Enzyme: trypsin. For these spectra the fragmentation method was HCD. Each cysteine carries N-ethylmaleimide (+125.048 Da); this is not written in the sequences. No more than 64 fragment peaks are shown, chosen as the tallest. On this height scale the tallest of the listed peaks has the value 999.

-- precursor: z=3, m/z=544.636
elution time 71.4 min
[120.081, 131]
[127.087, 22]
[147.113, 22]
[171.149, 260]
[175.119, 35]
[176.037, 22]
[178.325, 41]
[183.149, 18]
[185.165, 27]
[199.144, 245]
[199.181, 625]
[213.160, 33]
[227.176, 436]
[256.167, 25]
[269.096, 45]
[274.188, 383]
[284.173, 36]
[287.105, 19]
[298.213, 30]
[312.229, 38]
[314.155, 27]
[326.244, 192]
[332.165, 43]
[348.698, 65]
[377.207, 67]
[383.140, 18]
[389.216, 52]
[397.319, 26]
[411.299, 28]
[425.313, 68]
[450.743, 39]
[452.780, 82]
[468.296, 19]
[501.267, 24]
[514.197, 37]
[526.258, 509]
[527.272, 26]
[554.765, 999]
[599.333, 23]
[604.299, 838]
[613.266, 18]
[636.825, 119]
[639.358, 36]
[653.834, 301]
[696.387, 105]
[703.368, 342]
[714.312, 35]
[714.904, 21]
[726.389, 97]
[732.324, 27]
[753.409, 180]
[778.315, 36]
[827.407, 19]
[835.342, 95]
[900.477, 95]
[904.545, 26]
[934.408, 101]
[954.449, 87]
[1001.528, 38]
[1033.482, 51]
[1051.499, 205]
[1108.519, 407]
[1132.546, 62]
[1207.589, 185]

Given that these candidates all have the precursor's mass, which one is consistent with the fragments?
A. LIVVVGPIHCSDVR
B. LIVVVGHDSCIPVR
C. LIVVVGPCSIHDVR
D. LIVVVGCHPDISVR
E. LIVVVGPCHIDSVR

Best fit: C
In terms of matched b and y ions, the counts are 15 for A, 13 for B, 17 for C, 13 for D and 15 for E.

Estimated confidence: high
Matched peaks:
| m/z | ion |
|---|---|
| 171.149 | internal-VV-CO |
| 175.119 | y(1) |
| 185.165 | internal-IV-CO |
| 199.144 | internal-VV |
| 199.181 | a(2) |
| 213.160 | internal-IV |
| 227.176 | b(2) |
| 256.167 | internal-VVG |
| 274.188 | y(2) |
| 298.213 | internal-VVV |
| 312.229 | internal-IVV |
| 326.244 | b(3) |
| 383.140 | internal-GPC |
| 389.216 | y(3) |
| 397.319 | a(4) |
| 411.299 | internal-IVVV |
| 425.313 | b(4) |
| 526.258 | y(8)(2+) |
| 554.765 | y(9)(2+) |
| 604.299 | y(10)(2+) |
| 639.358 | y(5) |
| 653.834 | y(11)(2+) |
| 703.368 | y(12)(2+) |
| 726.389 | y(6) |
| 778.315 | internal-PCSIHD |
| 954.449 | y(7) |
| 1033.482 | y(8)-H2O |
| 1051.499 | y(8) |
| 1108.519 | y(9) |
| 1207.589 | y(10) |